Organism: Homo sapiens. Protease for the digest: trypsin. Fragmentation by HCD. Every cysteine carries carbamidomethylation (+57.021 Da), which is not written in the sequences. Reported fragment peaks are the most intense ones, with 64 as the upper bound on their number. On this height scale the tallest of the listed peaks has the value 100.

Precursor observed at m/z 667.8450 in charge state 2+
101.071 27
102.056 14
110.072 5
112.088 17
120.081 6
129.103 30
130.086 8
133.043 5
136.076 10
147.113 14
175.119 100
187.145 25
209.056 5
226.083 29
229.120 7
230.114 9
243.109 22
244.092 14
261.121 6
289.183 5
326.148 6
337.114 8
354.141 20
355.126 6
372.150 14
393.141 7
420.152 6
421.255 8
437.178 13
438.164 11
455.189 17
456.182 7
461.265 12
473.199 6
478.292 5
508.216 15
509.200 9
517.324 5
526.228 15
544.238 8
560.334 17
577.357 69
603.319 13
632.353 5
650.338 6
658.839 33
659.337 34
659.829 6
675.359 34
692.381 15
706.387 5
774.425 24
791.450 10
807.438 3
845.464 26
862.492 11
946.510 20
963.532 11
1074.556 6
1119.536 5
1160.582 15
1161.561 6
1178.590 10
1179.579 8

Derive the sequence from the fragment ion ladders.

A neutral mass of 1333.675 Da follows from the precursor at m/z 667.8450 with charge 2+.

Starting from water plus a proton (19.018), the y series reads from the C-terminus:
y1 175.119: +156.101 = R
y3 478.292: +303.173 = a gap that could be F + R
y4 577.357: +99.065 = V
y5 692.381: +115.024 = D
y6 791.450: +99.069 = V
y7 862.492: +71.042 = A
y8 963.532: +101.040 = T
Intact peptide (MH+) less the final y ion: 371.15 = unidentified residues

b-ion ladder, read starting at the N-terminus, from a single proton (1.007):
b2 244.092: +243.085 = a gap that could be D + Q, or E + N, or G + W
b3 372.150: +128.058 = Q
b4 473.199: +101.049 = T
b5 544.238: +71.039 = A
b(n) 1160.582: +616.344 = unidentified residues
End of the b ladder to MH+ - H2O: 156.09 = R

Partial sequence: <243.085>QTAVDV<303.173>R.

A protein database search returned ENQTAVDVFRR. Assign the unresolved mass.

243.085 = EN (calculated 243.086)
303.173 = FR (calculated 303.170)
Total: 1333.674 Da calculated, 1333.675 Da from the precursor.

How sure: very strong
Peak identities: 101.07 = imm Q, 102.06 = a1, 112.09 = imm R-NH3, 120.08 = imm F, 175.12 = y1, 226.08 = b2-H2O, 230.11 = int(QT), 243.11 = int(NQ), 244.09 = b2, 354.14 = b3-H2O, 355.13 = b3-NH3, 372.15 = b3, 455.19 = b4-H2O, 461.27 = y3-NH3, 473.20 = b4, 478.29 = y3, 526.23 = b5-H2O, 544.24 = b5, 560.33 = y4-NH3, 577.36 = y4, 603.32 = y10^2, 658.84 = prec-H2O^2, 659.34 = prec-NH3^2, 675.36 = y5-NH3, 692.38 = y5, 774.43 = y6-NH3, 791.45 = y6, 845.46 = y7-NH3, 862.49 = y7, 946.51 = y8-NH3, 963.53 = y8, 1074.56 = y9-NH3, 1160.58 = b10